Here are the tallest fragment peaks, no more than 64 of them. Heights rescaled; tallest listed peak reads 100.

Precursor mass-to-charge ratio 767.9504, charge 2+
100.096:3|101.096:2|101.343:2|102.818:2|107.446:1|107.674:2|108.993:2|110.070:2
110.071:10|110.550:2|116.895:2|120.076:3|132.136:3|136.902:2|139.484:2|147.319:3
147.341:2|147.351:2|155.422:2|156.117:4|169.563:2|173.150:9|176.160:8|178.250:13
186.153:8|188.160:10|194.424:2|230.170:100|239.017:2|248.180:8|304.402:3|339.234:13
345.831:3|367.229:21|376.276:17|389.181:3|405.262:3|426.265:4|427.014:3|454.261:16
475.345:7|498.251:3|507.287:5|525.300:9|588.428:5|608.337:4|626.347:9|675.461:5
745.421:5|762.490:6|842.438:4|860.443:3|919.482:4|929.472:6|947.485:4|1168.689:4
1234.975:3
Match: (tmt)-HSATFSSIVK(tmt) (confidence 99%)
Molecular formula: C64[13C]8H117N15[15N]2O19 | Share of listed intensity explained: 66% | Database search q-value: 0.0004 | Protein's organism: Homo sapiens | Precursor neutral mass: 1533.886 Da | Residues the ladder does not order: none
Matched peaks:
cleaved tag 230.17
b1 367.23
y1 376.28
b2 454.26
a1 339.23
immonium H 110.07
b4 626.35
b3 525.30
y2 475.35
y5 762.49
b7-H2O 929.47
y3 588.43
b3-H2O 507.29
y4 675.46
b6-H2O 842.44
b4-H2O 608.34
a2 426.27
b7 947.49
a7 919.48
y9 1168.69
b6 860.44

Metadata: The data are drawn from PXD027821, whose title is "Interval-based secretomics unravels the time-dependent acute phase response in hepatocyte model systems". The sample is from Homo sapiens. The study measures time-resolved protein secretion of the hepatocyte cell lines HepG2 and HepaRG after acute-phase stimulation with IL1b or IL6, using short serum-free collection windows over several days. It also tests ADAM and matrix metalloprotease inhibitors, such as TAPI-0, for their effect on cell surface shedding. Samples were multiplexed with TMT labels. Conditions of this sample: material: secretome (cell culture supernatant). Digest: trypsin. The data come from Q Exactive.